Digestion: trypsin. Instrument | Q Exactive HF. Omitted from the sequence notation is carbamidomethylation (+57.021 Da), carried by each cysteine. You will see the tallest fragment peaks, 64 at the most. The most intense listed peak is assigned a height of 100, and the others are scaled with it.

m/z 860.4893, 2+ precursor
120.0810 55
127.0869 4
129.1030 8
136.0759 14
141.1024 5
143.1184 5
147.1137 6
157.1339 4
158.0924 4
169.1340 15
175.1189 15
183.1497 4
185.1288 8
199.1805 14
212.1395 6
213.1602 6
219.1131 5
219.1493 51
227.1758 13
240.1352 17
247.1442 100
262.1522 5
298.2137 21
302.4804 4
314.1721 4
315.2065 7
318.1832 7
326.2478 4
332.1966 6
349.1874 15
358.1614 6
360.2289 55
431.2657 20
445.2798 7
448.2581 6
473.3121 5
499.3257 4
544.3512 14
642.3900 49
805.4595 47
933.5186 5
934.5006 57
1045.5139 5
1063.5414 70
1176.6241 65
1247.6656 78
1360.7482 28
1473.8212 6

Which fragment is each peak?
{"175.1189": "y1+", "262.1522": "y2+", "642.3900": "y6+", "805.4595": "y7+", "934.5006": "y8+", "1063.5414": "y9+", "1176.6241": "y10+", "1247.6656": "y11+", "1360.7482": "y12+", "1473.8212": "y13+", "247.1442": "b2+", "360.2289": "b3+", "473.3121": "b4+", "544.3512": "b5+", "158.0924": "y1-NH3+", "219.1493": "a2+", "157.1339": "int LA-CO", "185.1288": "int LA", "199.1805": "int LL-CO", "213.1602": "int VL", "227.1758": "int LL", "298.2137": "int LLA", "314.1721": "int ALE", "120.0810": "F immonium", "136.0759": "Y immonium"}

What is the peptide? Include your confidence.
1. FVLLALEEYPVLASR, 99%

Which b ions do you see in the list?
b2, b3, b4 and b5.

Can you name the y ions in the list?
y1, y2, y6, y7, y8, y9, y10, y11, y12 and y13.